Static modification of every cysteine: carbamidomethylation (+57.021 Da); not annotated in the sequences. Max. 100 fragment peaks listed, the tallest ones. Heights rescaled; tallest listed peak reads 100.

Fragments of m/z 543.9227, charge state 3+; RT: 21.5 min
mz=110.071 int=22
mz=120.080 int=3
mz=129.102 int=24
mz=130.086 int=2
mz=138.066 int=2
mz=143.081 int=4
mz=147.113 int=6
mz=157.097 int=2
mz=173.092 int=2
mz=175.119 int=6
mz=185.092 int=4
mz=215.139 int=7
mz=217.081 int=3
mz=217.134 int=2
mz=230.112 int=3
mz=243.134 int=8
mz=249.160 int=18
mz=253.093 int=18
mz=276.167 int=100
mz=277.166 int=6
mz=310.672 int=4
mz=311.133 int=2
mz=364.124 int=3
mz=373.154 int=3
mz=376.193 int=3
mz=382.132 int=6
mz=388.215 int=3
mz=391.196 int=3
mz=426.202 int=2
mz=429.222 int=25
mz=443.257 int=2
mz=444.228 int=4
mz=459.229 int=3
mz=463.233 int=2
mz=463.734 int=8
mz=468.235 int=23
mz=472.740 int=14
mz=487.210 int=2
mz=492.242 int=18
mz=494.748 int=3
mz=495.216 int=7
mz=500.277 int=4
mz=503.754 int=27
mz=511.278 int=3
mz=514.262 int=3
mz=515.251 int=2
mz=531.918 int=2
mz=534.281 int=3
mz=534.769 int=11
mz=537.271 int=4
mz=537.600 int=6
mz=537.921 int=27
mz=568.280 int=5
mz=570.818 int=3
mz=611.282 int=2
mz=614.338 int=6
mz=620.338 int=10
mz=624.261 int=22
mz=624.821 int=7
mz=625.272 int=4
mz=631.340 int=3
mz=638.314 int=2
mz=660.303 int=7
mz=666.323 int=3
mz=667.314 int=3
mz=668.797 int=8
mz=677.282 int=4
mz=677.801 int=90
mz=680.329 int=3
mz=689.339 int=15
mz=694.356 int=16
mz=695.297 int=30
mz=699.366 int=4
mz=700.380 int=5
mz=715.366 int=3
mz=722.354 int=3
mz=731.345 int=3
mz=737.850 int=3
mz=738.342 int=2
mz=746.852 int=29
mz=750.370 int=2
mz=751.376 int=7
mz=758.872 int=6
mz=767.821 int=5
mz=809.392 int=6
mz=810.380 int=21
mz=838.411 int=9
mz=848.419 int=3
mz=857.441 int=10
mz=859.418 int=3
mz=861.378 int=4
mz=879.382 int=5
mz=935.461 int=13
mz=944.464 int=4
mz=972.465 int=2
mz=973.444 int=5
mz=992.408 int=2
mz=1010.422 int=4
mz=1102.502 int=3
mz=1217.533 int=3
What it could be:
1. HDELEAPSMKTDTR: 99%
PTMs: none | Theoretical neutral mass: 1628.7464 Da | Share of listed intensity explained: 66% | Neutral mass: 1628.746 Da
Peak annotations:
175.119  y1 +R
276.167  y2 +T
391.196  y3 +D
492.242  y4 +T
620.338  y5 +K
310.672  y5 2+
751.376  y6 +M
376.193  y6 2+
838.411  y7 +S
935.461  y8 +P
468.235  y8 2+
503.754  y9 2+ +A
568.280  y10 2+ +E
624.821  y11 2+ +L
689.339  y12 2+ +E
746.852  y13 2+ +D
253.093  b2 +HD
382.132  b3 +E
495.216  b4 +L
624.261  b5 +E
695.297  b6 +A
879.382  b8 +PS
1010.422  b9 +M
677.801  b12 2+ +KTD
459.229  y8-H2O 2+
494.748  y9-H2O 2+
680.329  y12-H2O 2+
737.850  y13-H2O 2+
738.342  y13-NH3 2+
364.124  b3-H2O
677.282  b6-H2O
861.378  b8-H2O
992.408  b9-H2O
611.282  b11-H2O 2+
668.797  b12-H2O 2+
537.921  parent-H2O 3+
157.097  internal-PS-CO
185.092  internal-PS
215.139  internal-EL-CO
217.081  internal-TD
243.134  internal-EL
444.228  internal-PSMK
660.303  internal-PSMKTD
110.071  immonium H

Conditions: Sample conditions: run type: standard. Fragmentation: HCD. Source: synthetic peptides.